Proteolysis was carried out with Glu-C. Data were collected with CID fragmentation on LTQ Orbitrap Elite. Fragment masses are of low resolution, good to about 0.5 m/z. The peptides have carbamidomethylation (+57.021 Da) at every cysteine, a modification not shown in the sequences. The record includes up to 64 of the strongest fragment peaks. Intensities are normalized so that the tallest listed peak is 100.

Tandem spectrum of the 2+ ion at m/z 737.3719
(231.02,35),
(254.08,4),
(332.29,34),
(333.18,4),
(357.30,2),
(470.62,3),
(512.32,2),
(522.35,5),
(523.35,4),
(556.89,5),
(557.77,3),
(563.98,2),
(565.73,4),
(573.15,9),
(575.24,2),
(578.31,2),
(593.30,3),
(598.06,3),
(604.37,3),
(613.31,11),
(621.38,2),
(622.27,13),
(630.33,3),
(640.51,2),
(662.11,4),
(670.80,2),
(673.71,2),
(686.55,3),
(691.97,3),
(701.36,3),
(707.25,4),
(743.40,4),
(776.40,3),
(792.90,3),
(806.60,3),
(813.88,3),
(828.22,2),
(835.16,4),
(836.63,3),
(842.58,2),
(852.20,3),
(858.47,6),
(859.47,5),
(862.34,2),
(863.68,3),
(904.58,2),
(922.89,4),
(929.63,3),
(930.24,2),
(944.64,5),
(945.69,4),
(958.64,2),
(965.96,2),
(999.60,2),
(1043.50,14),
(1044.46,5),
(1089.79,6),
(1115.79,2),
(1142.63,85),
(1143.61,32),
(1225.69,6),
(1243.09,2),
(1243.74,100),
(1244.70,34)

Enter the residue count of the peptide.
The peptide has 14 residues.

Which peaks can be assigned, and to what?
231.02 = y(2); 332.29 = y(3); 686.55 = y(6); 743.40 = y(7); 858.47 = y(8); 929.63 = y(9); 944.64 = b(9); 1043.50 = b(10); 1142.63 = b(11); 1243.74 = b(12); 622.27 = b(12)²⁺; 512.32 = y(5)-H2O; 254.08 = b(3)-H2O; 1225.69 = b(12)-H2O; 613.31 = b(12)-H2O²⁺; 357.30 = a(4); 945.69 = b(9) 13C; 1044.46 = b(10) 13C; 1143.61 = b(11) 13C; 1244.70 = b(12) 13C

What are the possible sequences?
GTIICADGRVVTPD [99%]

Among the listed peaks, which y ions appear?
y2, y3, y6, y7, y8 and y9.

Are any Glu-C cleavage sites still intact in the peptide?
No.

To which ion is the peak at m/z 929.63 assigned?
The ion y(9) gives the peak at m/z 929.63; it corresponds to the last 9 residues (ADGRVVTPD), charge 1+.